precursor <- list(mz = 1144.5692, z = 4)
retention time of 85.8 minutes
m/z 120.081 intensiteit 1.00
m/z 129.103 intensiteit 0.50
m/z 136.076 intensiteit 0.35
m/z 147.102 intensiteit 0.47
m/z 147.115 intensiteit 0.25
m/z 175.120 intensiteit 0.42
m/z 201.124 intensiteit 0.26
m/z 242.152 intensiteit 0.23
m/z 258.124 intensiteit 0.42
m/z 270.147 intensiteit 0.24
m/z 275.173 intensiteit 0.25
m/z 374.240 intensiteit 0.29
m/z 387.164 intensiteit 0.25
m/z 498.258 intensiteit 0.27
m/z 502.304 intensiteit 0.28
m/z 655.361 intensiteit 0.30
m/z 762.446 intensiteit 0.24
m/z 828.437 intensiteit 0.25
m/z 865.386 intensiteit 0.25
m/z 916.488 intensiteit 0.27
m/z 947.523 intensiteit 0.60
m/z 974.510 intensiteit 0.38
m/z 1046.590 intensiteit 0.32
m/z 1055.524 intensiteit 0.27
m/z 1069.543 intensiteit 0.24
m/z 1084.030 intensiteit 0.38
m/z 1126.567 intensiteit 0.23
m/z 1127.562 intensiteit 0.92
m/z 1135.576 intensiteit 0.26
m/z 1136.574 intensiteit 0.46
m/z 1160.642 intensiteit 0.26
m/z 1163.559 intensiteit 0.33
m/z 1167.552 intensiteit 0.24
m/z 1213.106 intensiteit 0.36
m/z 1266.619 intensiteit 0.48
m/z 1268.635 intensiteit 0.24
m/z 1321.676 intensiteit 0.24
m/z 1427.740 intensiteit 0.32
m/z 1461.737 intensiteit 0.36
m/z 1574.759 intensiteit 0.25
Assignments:
  175.120 y1 +R
  655.361 y5
  974.510 y8 +FAT
  1266.619 y10 +EY
  1084.030 y18²⁺
  1127.562 y19²⁺ +S
  1574.759 y28²⁺
  258.124 b2 +AW
  387.164 b3 +E
  1167.552 b10
  270.147 int. PAT
  498.258 int. PATVE
  120.081 F immonium
  136.076 Y immonium
Peptide call: AWEPTEENPIIFNLPATVEVASPNVYADQIEYFATHITER
Assignment confidence: 90%
Not ruled out: -
Modified residues: none
Calculated mass: 4574.2282 Da
Precursor error: +4.3 ppm
Cleavages seen: 10 of 39
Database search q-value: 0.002
Protein: 2-isopropylmalate synthase (LEU4, P06208)
Location: 228-267
Protein's organism: Saccharomyces cerevisiae
Neutral mass: 4574.248 Da
Order not fixed by the main ion series: A1-W2, P4-I10, I11-F12, N13-A21, P23-I30, E31-Y32, F33-T35, H36-E39

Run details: Sample organism: Saccharomyces cerevisiae. Conditions of this sample: material: mitochondria; genotype: wild type; method: Orbitrap Exploris 480, DDA positive mode. Proteins were digested with trypsin. Fragmentation was done with HCD.